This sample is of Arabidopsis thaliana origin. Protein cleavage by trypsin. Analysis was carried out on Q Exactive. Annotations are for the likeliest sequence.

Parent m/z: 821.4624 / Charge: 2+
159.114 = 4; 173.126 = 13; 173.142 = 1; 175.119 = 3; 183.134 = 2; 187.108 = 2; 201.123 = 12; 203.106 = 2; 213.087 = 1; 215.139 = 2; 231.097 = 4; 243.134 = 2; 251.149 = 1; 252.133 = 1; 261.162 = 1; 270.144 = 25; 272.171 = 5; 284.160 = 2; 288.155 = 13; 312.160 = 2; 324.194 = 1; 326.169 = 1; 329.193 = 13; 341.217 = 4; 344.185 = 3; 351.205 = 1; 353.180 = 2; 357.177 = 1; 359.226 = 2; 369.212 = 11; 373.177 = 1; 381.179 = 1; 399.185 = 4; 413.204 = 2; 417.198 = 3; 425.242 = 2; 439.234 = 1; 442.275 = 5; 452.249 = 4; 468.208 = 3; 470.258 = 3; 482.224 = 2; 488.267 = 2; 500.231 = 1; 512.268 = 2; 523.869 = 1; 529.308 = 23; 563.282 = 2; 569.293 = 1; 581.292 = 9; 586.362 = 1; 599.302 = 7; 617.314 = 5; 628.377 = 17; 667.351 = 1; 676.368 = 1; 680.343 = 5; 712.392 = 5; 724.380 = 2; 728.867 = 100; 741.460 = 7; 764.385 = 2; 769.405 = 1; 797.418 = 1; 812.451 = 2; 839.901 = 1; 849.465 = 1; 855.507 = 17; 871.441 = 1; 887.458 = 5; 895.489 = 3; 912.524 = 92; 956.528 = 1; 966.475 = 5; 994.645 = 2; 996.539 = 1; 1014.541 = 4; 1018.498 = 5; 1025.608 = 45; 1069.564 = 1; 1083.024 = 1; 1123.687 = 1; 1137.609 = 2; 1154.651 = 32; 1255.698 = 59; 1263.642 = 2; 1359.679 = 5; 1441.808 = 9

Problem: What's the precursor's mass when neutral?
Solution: Neutral mass: 1640.910 Da; formula: (m/z − 1.00728) × 2.

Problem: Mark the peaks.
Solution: 175.119 (y1 +R) | 272.171 (y2 +P) | 329.193 (y3 +G) | 442.275 (y4 +L) | 529.308 (y5 +S) | 628.377 (y6 +V) | 741.460 (y7 +L) | 855.507 (y8 +N) | 912.524 (y9 +G) | 1025.608 (y10 +I) | 1154.651 (y11 +E) | 1255.698 (y12 +T) | 1441.808 (y14 +SV) | 201.123 (b2 +SL) | 288.155 (b3 +S) | 488.267 (b5 +VT) | 617.314 (b6 +E) | 1014.541 (b10) | 270.144 (b3-H2O) | 369.212 (b4-H2O) | 470.258 (b5-H2O) | 599.302 (b6-H2O) | 712.392 (b7-H2O) | 769.405 (b8-H2O) | 996.539 (b10-H2O) | 173.126 (a2) | 812.451 (precursor-H2O++) | 159.114 (internal SV-CO) | 187.108 (internal SV) | 213.087 (internal TE-H2O) | 215.139 (internal EI-CO) | 231.097 (internal TE) | 243.134 (internal EI) | 417.198 (internal SVTE)

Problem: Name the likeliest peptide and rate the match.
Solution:
#1 SLSVTEIGNLVSLGPR 99%

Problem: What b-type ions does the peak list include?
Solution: b2, b3, b5, b6 and b10.

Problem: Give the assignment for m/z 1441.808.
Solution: m/z 1441.808: y14, the last 14 residues (SVTEIGNLVSLGPR), charge 1+.